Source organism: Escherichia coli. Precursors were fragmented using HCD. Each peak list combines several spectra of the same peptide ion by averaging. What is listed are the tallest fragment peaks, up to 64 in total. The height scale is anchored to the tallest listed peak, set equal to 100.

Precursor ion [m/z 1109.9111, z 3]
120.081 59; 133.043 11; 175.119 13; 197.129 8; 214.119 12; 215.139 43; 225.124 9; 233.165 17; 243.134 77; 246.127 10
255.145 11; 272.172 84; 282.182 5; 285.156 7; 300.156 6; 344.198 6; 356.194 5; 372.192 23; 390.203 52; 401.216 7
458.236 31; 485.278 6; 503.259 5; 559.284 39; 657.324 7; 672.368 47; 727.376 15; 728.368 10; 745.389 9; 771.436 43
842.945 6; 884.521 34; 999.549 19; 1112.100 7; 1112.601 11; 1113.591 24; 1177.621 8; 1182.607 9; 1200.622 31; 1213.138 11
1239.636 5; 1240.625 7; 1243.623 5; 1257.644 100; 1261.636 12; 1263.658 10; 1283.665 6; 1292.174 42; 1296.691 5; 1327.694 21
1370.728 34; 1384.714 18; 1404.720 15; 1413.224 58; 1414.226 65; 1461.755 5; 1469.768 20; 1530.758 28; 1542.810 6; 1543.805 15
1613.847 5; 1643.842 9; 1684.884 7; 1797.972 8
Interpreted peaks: 175.119: y(1); 272.172: y(2); 401.216: y(3); 458.236: y(4); 559.284: y(5); 672.368: y(6); 771.436: y(7); 884.521: y(8); 999.549: y(9); 1113.591: y(10); 1200.622: y(11); 1257.644: y(12); 1370.728: y(13); 1530.758: y(14); 1643.842: y(15); 1112.100: y(21)^2+; 1177.621: y(22)^2+; 1213.138: y(23)^2+; 1263.658: y(24)^2+; 1292.174: y(25)^2+; 1327.694: y(26)^2+; 1384.714: y(27)^2+; 1413.224: y(28)^2+; 1469.768: y(29)^2+; 243.134: b(2); 390.203: b(3); 745.389: b(7); 1261.636: b(12); 1542.810: b(15); 1613.847: b(16); 1684.884: b(17); 842.945: b(17)^2+; 1797.972: b(18); 255.145: y(2)-17; 1182.607: y(11)-18; 1239.636: y(12)-18; 1240.625: y(12)-17; 1283.665: y(25)-17^2+; 1404.720: y(28)-17^2+; 225.124: b(2)-18; 372.192: b(3)-18; 485.278: b(4)-18; 657.324: b(6)-17; 727.376: b(7)-18; 728.368: b(7)-17; 1243.623: b(12)-18; 215.139: a(2); 214.119: internal-AAA; 282.182: internal-PLA; 285.156: internal-LGN; 356.194: internal-LGNA; 120.081: imm. F; 133.043: imm. C(cam); 1112.601: y(21)^2+ iso1
Proposed peptide: ELFLGNAGTAMRPLAAALC[Carbamidomethyl]LGSNDIVLTGEPR
Probability correct: 99%
Modified residues: carbamidomethylation on C19
Molecular formula: C144H239N41O45S2
Source protein: 3-phosphoshikimate 1-carboxyvinyltransferase (aroA, P0A6D3)
Position in protein: 89-120
Taxon: Escherichia coli